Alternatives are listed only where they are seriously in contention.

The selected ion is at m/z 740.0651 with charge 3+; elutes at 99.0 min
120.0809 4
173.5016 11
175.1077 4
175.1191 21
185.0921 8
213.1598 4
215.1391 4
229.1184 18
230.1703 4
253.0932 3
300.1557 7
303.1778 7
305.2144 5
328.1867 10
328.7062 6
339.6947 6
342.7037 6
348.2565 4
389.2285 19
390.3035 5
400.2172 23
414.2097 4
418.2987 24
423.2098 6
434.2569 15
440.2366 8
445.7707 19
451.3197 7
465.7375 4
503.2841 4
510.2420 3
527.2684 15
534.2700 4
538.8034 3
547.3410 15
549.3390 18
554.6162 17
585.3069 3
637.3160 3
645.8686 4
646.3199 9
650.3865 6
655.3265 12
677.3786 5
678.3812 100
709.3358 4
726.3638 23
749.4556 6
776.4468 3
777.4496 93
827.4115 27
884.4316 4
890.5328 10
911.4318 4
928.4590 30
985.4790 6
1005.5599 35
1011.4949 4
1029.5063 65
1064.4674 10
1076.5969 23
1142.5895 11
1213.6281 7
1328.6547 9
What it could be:
1) (tmtpro)-IMEVIDAITTTAQSHQR (0.99)
Precursor mass error: -0.6 ppm | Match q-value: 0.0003 | Neutral mass: 2217.173 Da
Ions assigned: y1 at 175.12; internal VI at 213.16; internal IT at 215.14; internal EV at 229.12; internal IDA at 300.16; y2 at 303.18; tag ion at 305.21; internal VID at 328.19; a1 at 390.30; y7(2+) at 414.21; b1 at 418.30; y3-NH3 at 423.21; y3 at 440.24; y4-NH3 at 510.24; y4 at 527.27; b2 at 549.34; y5-H2O at 637.32; a3 at 650.39; y5 at 655.33; b3 at 678.38; y6-NH3 at 709.34; y6 at 726.36; a4 at 749.46; b4 at 777.45; y7 at 827.41; b5 at 890.53; y8-NH3 at 911.43; y8 at 928.46; b6 at 1005.56; y9-H2O at 1011.49; y9 at 1029.51; b7 at 1076.60; y10 at 1142.59; y11 at 1213.63; y12 at 1328.65

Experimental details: Sampled organism(s): Rattus norvegicus. Sample details: material: whole brain. Proteins were cut into peptides with trypsin. Note that the data were acquired on Orbitrap Fusion with HCD fragmentation.